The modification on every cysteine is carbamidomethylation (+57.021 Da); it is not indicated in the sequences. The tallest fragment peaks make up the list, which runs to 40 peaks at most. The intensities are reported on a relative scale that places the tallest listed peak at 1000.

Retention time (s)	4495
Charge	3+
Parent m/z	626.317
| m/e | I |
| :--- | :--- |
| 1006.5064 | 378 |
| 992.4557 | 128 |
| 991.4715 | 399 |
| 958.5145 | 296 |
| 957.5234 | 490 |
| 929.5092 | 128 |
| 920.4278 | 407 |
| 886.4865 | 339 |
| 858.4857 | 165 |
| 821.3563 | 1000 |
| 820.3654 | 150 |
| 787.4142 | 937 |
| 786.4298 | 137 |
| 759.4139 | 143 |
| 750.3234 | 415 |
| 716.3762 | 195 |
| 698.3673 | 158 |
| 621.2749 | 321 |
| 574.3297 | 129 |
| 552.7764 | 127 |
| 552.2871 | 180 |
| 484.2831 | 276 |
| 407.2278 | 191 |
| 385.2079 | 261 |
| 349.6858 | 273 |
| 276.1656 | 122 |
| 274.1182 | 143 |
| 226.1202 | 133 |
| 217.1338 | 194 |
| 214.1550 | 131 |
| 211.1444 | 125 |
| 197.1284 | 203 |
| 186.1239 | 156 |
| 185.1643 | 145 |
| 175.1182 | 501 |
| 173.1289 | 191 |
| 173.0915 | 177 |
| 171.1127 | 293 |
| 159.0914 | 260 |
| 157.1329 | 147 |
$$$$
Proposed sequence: RIVN[+0.9840]MTAVAVAECNATR (0.90)
Modified residues: deamidation on N4
Cleavages seen: 10 of 16
Protein match: NADP-dependent fused malic enzyme oxidoreductase phosphotransacetylase (maeB, Q1LQ12)
Observed mass: 1875.929 Da
Order taken from the database: R1-N4, M5-T6, C13-A15
Fragment matches:
171.1127: internal AV
173.0915: internal TA
175.1182: y1
276.1656: y2
349.6858: b6-H2O^2
385.2079: b7-H2O^2
484.2831: b4
621.2749: y5
698.3673: b6-H2O
716.3762: b6
750.3234: y6
759.4139: a7
787.4142: b7
821.3563: y7
858.4857: a8
886.4865: b8
920.4278: y8
957.5234: b9
991.4715: y9

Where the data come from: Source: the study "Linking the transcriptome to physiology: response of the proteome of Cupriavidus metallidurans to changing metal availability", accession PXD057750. The specimen is from Cupriavidus metallidurans CH34. Sample details: medium: Tris-buffered mineral salt medium with sodium gluconate. Peptides were generated by digestion with trypsin. Peptides were fragmented with HCD and the spectra were recorded on Orbitrap Exploris 480.